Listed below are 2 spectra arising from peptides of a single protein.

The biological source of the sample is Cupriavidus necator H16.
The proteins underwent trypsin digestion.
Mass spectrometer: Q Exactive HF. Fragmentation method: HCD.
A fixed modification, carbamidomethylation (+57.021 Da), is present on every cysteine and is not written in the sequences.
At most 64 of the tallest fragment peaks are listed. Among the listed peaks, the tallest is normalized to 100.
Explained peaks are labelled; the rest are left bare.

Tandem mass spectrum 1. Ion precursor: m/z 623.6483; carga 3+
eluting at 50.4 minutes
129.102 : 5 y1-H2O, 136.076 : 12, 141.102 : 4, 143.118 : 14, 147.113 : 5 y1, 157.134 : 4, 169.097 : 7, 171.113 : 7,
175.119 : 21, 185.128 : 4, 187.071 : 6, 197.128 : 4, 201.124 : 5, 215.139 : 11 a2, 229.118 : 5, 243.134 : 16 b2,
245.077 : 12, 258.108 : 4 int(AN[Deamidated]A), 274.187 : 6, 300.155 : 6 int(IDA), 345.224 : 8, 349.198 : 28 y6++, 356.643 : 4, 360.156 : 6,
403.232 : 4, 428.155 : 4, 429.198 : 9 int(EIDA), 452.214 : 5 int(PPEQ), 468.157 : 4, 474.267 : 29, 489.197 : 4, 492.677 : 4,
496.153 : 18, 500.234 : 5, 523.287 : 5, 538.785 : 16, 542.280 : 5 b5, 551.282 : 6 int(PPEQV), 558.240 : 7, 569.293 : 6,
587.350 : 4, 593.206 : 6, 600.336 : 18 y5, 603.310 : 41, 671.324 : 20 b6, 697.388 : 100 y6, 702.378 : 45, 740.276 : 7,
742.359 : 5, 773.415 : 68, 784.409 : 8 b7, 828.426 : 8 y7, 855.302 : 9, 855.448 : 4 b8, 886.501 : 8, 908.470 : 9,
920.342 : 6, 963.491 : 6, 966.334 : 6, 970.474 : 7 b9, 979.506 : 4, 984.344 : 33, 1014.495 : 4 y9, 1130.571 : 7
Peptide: IEIDAELAN[Deamidated]AMPPEQVK
Match confidence: high, 99%
Also possible: none in contention

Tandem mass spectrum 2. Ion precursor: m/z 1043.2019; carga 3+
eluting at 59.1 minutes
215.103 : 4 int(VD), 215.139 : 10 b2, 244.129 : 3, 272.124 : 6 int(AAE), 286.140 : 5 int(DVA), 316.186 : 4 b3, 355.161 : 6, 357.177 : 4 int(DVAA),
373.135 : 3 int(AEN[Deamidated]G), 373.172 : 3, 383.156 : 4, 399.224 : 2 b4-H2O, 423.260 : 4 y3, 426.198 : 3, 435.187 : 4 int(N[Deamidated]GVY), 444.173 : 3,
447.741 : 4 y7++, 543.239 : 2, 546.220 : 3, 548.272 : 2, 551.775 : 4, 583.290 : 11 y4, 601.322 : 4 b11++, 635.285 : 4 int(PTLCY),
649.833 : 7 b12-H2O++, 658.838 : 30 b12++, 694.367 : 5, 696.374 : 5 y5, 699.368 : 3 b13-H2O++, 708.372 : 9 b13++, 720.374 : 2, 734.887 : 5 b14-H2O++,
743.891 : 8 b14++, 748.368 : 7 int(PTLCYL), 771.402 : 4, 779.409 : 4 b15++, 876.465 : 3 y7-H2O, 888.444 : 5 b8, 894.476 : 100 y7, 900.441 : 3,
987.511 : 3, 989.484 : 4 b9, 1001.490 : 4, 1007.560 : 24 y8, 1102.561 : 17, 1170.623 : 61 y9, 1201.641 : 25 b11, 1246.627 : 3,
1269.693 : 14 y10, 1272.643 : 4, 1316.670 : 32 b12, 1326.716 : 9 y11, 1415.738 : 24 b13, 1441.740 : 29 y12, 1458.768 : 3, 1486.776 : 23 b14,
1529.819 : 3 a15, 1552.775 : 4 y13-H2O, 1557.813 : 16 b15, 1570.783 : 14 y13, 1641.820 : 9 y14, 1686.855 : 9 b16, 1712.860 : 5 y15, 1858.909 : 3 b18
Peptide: TLTTEEGRTLVDVAAEN[Deamidated]GVYIPTLCYLK
Match confidence: high, 99%
Also possible: none in contention

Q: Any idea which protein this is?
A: NAD-reducing hydrogenase HoxS subunit gamma (hoxU, P22318).

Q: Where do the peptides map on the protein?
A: TLTTEEGRTLVDVAAENGVYIPTLCYLK (11-38), IEIDAELANAMPPEQVK (176-192).

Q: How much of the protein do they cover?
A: 45 of 234 residues (19%).